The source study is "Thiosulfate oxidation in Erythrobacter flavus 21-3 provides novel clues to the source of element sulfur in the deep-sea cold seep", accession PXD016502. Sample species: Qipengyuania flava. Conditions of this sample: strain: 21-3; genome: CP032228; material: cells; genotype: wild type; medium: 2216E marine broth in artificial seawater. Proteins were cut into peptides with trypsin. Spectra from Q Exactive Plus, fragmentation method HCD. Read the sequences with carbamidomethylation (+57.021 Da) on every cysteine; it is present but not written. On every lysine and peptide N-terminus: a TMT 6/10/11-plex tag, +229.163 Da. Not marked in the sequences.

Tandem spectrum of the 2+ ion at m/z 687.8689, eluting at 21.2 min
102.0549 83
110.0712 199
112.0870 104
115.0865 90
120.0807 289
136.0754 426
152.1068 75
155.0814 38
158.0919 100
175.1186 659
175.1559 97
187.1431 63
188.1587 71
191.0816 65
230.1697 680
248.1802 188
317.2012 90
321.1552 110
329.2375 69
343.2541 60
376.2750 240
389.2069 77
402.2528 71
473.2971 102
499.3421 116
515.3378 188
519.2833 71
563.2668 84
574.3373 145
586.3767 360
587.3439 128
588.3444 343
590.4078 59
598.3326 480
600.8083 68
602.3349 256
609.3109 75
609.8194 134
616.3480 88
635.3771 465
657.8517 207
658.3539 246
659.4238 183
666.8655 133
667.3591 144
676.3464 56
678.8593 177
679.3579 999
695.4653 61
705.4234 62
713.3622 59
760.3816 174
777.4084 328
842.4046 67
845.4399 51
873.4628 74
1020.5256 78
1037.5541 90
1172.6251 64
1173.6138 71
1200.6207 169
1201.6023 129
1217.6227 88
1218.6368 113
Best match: FREDLFYR (confidence 99%)
Modified residues: only the fixed ones
Elemental formula: C62[13C]4H96N15[15N]O16
Calculated monoisotopic mass: 1373.7295 Da
Intensity explained: 50%
Bond coverage: 5 of 7
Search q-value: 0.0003
Residues whose order the peaks leave open: F1-R2, L5-F6
Ion assignments:
102.0549	imm. E
112.0870	imm. R-NH3
120.0807	imm. F
136.0754	imm. Y
158.0919	y1-NH3
175.1186	y1
230.1697	tag ion
321.1552	y2-NH3
389.2069	b4++
519.2833	b6++
598.3326	y4
600.8083	b7++
678.8593	parent-H2O++
679.3579	parent-NH3++
713.3622	y5
760.3816	b4-NH3
777.4084	b4
842.4046	y6
873.4628	b5-NH3
1020.5256	b6-NH3
1037.5541	b6
1172.6251	a7
1200.6207	b7